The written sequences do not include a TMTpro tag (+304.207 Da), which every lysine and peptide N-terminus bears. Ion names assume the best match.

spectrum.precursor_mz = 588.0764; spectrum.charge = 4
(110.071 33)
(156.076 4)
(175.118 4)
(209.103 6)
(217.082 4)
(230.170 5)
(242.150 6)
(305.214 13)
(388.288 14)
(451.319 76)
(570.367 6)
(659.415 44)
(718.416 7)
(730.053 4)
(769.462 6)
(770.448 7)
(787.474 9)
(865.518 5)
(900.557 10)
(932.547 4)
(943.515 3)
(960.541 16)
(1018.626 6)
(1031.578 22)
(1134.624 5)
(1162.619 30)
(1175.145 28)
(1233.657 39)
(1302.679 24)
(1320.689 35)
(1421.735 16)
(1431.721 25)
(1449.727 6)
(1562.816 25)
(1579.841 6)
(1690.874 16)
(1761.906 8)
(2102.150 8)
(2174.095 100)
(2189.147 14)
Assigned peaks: y1 at 451.319, y3 at 659.415, y4 at 787.474, y5 at 900.557, b3 at 718.416, b5 at 960.541, b6 at 1031.578, b7 at 1162.619, b8 at 1233.657, b9 at 1320.689, b10 at 1449.727, b11 at 1562.816, b12 at 1690.874, b13 at 1761.906, y2-H2O at 570.367, y4-H2O at 769.462, y4-NH3 at 770.448, b5-NH3 at 943.515, b9-H2O at 1302.679, b10-H2O at 1431.721, a5 at 932.547, a7 at 1134.624, a10 at 1421.735, p++ at 1175.145, internal-AH at 209.103, internal-SE at 217.082, internal-LQ at 242.150, immonium H at 110.071, whole tag at 305.214
Peptide matches:
* RQELEAMASELQAHK, firm
Modifications: only the fixed ones
Theoretical neutral mass: 2348.2768 Da
Error: -0.1 ppm
Explained intensity: 76%
Cleavages seen: 11 of 14
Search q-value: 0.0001
Source protein: Periplakin (Ppl, Q9R269)
Position in protein: 650-664
Neutral mass: 2348.276 Da
Residues whose order the peaks leave open: R1-E3, L4-E5

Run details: The analysed material came from Mus musculus. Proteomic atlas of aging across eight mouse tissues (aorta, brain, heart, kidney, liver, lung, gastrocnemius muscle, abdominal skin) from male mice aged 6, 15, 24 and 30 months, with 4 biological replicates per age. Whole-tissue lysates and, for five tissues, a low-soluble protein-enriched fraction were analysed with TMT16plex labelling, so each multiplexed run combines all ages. Sample conditions: strain: C57BL/6J; genotype: wild type; mixed in run: ages 6, 15, 24 and 30 months. Proteolysis: trypsin. Instrument = Orbitrap Fusion Lumos.